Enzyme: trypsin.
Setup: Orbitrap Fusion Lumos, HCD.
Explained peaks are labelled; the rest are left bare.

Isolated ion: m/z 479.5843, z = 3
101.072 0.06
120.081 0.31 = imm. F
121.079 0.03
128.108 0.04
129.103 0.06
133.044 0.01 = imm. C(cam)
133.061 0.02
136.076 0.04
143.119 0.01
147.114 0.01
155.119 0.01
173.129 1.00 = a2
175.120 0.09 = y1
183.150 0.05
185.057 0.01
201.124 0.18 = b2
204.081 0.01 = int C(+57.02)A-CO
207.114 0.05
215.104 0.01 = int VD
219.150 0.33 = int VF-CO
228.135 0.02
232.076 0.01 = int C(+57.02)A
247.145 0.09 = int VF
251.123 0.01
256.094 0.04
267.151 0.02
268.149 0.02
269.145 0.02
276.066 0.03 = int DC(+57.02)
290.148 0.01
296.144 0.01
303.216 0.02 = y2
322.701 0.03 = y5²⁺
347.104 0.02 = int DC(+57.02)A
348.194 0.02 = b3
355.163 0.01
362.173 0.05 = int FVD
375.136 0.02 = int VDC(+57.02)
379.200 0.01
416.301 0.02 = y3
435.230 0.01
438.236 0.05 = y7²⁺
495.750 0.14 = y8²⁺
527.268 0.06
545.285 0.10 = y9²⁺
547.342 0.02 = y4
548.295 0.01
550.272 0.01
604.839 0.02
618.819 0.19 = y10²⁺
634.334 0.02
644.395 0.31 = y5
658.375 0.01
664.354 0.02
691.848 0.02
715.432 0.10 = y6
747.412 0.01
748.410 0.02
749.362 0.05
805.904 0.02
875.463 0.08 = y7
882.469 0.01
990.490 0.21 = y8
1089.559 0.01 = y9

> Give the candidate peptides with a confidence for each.
TVFVDC(+57.02)APMLKR (confidence 99%)

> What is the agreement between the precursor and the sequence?
m/z calculated: 479.5845. Resulting error: -0.4 ppm.

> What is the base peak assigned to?
Peak at m/z 173.129, assigned a2: the first 2 residues (TV), charge 1+, minus CO.

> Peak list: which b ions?
b2 and b3.